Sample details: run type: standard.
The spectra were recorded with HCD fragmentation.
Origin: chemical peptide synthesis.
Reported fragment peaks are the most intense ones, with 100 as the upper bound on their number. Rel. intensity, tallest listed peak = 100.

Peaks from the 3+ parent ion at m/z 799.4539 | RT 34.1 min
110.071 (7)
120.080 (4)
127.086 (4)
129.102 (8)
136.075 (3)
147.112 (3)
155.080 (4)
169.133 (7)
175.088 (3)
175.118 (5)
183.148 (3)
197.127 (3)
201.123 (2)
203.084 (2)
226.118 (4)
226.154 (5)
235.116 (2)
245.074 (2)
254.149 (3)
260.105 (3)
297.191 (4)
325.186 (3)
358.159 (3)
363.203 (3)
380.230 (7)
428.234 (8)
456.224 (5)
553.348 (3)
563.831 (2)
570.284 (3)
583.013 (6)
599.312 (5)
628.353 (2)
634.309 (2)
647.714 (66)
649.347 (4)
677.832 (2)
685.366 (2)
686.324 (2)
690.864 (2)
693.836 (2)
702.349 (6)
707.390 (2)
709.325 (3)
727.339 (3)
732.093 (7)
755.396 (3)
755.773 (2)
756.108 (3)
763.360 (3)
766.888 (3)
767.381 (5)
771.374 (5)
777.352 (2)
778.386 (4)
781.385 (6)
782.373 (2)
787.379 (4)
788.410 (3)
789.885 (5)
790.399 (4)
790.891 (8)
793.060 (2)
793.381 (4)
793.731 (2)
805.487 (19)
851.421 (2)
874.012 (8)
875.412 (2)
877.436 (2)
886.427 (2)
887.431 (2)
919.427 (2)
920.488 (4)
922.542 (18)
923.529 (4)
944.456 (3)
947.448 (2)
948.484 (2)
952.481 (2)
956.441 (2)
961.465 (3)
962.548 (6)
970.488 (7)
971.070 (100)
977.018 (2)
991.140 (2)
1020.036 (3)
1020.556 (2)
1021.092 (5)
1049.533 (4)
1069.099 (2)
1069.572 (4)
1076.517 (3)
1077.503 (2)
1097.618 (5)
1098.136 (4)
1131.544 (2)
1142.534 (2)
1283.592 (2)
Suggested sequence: MAGPVPPHPGLAVRAAALHPAPLR (0.90)
Modifications: none
Theoretical neutral mass: 2395.3423 Da
Precursor error: -1.0 ppm
Intensity explained: 40%
Neutral mass: 2395.340 Da
Order not shown by the fragments: P4-V5, P9-H19, P20-L23
Matched peaks:
y1 +R	175.118
y5	553.348
y16(2+)	805.487
y17(2+) +H	874.012
y18(2+) +P	922.542
y19(2+) +P	971.070
y22(2+) +GPV	1097.618
y22(3+)	732.093
y23(3+) +A	755.773
b2 +MA	203.084
b3 +G	260.105
b5 +PV	456.224
b8 +PPH	787.379
y19-17(2+)	962.548
a2	175.088
a5	428.234
int AGP	226.118
int GPV	254.149
int AGPV	325.186
immonium H	110.071
y23(3+)+i	756.108